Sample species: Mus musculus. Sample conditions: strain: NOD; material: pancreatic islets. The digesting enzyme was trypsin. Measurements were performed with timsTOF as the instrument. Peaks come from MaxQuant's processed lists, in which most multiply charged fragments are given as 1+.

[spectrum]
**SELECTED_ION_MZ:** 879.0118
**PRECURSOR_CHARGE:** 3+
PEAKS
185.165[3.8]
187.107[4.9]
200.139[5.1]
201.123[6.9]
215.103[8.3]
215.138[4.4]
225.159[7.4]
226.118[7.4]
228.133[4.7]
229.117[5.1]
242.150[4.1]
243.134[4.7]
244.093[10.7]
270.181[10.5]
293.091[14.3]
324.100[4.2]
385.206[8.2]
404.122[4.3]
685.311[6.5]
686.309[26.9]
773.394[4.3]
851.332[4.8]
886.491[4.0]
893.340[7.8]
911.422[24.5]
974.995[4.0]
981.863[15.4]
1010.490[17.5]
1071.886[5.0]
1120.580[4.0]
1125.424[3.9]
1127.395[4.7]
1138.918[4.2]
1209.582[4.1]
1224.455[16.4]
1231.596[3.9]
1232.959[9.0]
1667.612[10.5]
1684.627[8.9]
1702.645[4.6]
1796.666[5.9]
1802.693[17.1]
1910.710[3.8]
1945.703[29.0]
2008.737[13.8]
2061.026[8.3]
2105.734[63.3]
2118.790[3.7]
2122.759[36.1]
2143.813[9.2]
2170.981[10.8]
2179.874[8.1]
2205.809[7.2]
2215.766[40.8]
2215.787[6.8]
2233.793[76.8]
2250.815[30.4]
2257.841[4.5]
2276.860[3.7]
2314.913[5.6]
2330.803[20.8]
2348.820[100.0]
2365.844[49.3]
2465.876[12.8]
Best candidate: unidentified